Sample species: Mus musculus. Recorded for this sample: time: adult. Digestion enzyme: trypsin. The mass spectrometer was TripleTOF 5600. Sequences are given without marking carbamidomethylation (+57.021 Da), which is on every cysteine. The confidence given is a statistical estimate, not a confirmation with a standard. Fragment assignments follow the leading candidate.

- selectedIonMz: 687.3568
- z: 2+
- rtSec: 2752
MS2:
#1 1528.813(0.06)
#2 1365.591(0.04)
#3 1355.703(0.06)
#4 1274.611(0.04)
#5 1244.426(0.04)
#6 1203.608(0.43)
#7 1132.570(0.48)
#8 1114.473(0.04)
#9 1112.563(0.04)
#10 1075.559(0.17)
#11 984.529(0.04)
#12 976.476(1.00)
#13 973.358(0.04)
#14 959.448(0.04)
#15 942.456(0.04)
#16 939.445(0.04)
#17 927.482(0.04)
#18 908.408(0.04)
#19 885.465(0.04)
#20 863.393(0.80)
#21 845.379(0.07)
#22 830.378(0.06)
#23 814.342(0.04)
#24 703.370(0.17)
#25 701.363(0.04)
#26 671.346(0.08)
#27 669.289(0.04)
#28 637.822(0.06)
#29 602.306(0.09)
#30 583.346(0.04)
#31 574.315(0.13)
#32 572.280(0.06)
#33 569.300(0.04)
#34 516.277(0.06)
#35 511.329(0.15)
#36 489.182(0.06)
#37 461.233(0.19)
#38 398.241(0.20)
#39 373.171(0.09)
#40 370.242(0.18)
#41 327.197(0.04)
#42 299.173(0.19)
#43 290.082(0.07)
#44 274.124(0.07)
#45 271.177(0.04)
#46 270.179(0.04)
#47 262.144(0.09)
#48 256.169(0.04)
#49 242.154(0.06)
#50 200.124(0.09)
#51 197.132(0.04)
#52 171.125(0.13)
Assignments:
y2 262.14
y4 461.23
y5 574.32
y6 703.37
y7 863.39
y8 976.48
y9 1075.56
y10 1132.57
y11 1203.61
y11++ 602.31
y12++ 637.82
b3 242.15
b4 299.17
b5 398.24
b6 511.33
b7 671.35
b10 984.53
b11 1112.56
y3-NH3 373.17
y7-H2O 845.38
y8-NH3 959.45
a4 271.18
int(LC) 274.12
int(CE) 290.08
Proposed peptide: VAAGVLCELAQDK
Confidence in the match: confident, 99%
Competing matches: nothing close
PTMs: only the fixed ones; Error: -2.2 ppm; Intensity explained: 76%; Precursor neutral mass: 1372.699 Da; Order not shown by the fragments: D12-K13